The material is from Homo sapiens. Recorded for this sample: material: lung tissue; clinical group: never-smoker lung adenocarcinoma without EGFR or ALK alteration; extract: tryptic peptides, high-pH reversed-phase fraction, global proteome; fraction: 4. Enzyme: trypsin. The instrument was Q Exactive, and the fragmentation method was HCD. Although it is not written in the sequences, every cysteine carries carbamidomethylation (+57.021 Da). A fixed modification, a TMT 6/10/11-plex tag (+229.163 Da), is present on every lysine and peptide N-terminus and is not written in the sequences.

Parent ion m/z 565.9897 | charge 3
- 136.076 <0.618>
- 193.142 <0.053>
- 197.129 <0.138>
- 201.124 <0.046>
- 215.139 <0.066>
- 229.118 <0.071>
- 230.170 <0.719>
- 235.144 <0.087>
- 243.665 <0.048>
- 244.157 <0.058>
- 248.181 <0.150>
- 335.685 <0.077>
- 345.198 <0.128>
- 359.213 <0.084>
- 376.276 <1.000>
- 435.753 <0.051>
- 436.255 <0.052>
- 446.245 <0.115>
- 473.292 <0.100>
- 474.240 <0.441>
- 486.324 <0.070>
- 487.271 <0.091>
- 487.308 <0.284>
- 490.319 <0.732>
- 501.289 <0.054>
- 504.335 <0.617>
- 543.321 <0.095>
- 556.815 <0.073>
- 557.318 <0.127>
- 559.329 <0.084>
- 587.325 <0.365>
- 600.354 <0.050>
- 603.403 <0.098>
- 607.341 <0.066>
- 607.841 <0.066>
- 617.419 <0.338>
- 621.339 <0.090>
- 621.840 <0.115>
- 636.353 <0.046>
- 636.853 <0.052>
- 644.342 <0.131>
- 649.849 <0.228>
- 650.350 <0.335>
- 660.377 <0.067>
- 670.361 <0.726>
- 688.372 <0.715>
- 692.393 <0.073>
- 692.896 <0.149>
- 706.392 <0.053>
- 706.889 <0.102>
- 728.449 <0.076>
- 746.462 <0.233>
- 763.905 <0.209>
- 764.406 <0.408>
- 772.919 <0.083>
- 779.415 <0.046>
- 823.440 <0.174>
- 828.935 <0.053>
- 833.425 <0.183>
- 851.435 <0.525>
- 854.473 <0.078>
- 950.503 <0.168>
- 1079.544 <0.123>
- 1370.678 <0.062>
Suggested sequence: DEITYVELQK
Estimated confidence: 99%
Not ruled out: none
Modifications: only the fixed ones
Molecular formula: C71[13C]8H128N14[15N]2O24
Calculated mass: 1694.9496 Da
Bond coverage: 9 of 9
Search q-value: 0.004
Specificity: one end was not made by the enzyme
Residues whose order the peaks leave open: none
Annotated peaks: y1 376.276, b4-H2O 670.361, tag ion 230.170, b4 688.372, Imm-Y 136.076, y2 504.335, b5 851.435, b2 474.240, b3 587.325, y3 617.419, y2-NH3 487.308, y4 746.462, b5-H2O 833.425, a5 823.440, b6 950.503, internal-IT-H2O 197.129, b1 345.198, b7 1079.544, a2 446.245, a3 559.329, y4-H2O 728.449, internal-VE 229.118, y2-H2O 486.324, a4 660.377, internal-IT 215.139, y2-NH3++ 244.157, internal-VE-CO 201.124